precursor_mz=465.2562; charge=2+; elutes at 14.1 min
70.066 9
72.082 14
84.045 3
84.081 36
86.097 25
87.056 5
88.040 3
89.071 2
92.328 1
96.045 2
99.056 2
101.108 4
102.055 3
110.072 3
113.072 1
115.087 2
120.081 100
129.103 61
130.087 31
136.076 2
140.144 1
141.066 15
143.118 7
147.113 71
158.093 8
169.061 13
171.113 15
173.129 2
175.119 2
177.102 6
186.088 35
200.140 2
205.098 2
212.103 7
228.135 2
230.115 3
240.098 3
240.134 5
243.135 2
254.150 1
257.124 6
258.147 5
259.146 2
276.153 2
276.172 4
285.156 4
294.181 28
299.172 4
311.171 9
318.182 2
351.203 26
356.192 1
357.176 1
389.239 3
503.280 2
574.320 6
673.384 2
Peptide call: ANAVANLEK (confident)
Elemental formula: C39H68N12O14; Error: +0.1 ppm; Precursor neutral mass: 928.498 Da
Fragment matches: imm V = 72.082, imm E-H2O = 84.045, imm K-NH3 = 84.081, imm L/I = 86.097, imm N = 87.056, imm K = 101.108, imm E = 102.055, y1-H2O = 129.103, y1-NH3 = 130.087, y1 = 147.113, a2 = 158.093, b2-NH3 = 169.061, b2 = 186.088, b3-NH3 = 240.098, y4-H2O++ = 243.135, b3 = 257.124, y2-H2O = 258.147, y2 = 276.153, int NAV = 285.156, int ANL = 299.172, b4 = 356.192, int NLE = 357.176, y3 = 389.239, y4 = 503.280, y5 = 574.320, y6 = 673.384

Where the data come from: The peptides result from digestion with trypsin. Fragmentation method: HCD.